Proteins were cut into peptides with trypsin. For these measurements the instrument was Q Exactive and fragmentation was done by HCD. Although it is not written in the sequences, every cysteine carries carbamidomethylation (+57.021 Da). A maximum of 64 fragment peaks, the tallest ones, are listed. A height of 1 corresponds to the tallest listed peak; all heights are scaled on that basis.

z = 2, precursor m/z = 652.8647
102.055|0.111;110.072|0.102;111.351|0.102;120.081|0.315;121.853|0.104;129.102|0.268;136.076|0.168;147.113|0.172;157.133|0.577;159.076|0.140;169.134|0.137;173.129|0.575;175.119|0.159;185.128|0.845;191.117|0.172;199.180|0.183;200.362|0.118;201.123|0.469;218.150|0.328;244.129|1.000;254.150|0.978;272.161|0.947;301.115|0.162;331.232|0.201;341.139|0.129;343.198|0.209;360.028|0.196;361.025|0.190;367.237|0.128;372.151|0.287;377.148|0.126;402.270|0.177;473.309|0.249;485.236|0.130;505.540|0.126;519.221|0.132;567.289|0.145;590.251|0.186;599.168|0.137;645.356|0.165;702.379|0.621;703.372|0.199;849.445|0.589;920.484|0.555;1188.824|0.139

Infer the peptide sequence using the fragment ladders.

The 2+ precursor ion, m/z 652.8647, has neutral mass 1303.715 Da.

From the C-terminus, the y series, with water plus one proton (19.018) as its origin:
y1 147.113: +128.095 = K
y2 218.150: +71.037 = A
y3 331.232: +113.082 = L/I
y4 402.270: +71.038 = A
y5 473.309: +71.039 = A
y7 645.356: +172.047 = a gap (could be D + G, in either order)
y8 702.379: +57.023 = G
y9 849.445: +147.066 = F
y10 920.484: +71.039 = A
Taking the last y ion from MH+ leaves 384.24 = unidentified residues

b series | from N-terminus | start H+ (1.007):
b2 185.128: +184.121 = a gap (could be A + L/I, in either order)
b3 272.161: +87.033 = S

Joining the ladders at b 272.161 and y 920.484: 113.08 = L/I

Partial sequence: {184.121}SLAFG{172.047}AALAK. L stands for leucine or isoleucine, which have the same mass.

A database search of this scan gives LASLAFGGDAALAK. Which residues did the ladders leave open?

- LA: calculated 184.121, observed 184.121
- GD: calculated 172.048, observed 172.047
Calculated mass 1303.714 Da; observed 1303.715 Da.

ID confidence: 0.99
Fragment matches: immonium F = 120.081; y1-H2O = 129.102; y1 = 147.113; a2 = 157.133; AS internal = 159.076; b2 = 185.128; y2-NH3 = 201.123; y2 = 218.150; b3-H2O = 254.150; b3 = 272.161; GGDA internal = 301.115; y3 = 331.232; ASLA internal = 343.198; b4-H2O = 367.237; FGGD internal = 377.148; y4 = 402.270; y5 = 473.309; y7 = 645.356; y8 = 702.379; y9 = 849.445; y10 = 920.484